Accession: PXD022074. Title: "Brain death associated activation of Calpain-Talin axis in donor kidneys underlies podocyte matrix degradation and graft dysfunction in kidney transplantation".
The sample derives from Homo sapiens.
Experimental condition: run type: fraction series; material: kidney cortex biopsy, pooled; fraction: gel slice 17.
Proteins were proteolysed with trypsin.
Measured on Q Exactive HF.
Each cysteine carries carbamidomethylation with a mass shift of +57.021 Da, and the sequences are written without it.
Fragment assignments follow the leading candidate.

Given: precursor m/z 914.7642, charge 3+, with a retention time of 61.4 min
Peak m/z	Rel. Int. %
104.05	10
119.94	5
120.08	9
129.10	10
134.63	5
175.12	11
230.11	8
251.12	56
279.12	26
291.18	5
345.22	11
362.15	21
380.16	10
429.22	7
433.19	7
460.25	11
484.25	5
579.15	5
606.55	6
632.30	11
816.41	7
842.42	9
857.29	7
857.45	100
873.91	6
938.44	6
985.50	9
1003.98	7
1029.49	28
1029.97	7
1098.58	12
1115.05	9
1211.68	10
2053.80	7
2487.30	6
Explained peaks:
104.05 → imm(M)
120.08 → imm(F)
175.12 → y1
230.11 → int TAG
251.12 → a2
279.12 → b2
345.22 → y3
362.15 → b3-18
380.16 → b3
429.22 → y8(2+)
433.19 → b4-18
460.25 → y4
484.25 → y9-18(2+)
632.30 → y6
816.41 → y15(2+)
857.45 → y8
873.91 → y16(2+)
938.44 → y17-18(2+)
985.50 → y9
1003.98 → y18(2+)
1098.58 → y10
1211.68 → y11
Candidate peptides:
  MFTAGIDLM[+15.9949]DM[+15.9949]ASDILQPKGDDVAR - 99%
Monoisotopic mass: 2741.2710 Da
Error: -0.1 ppm
Backbone bonds with an ion: 13 of 24
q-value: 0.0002
Species: Homo sapiens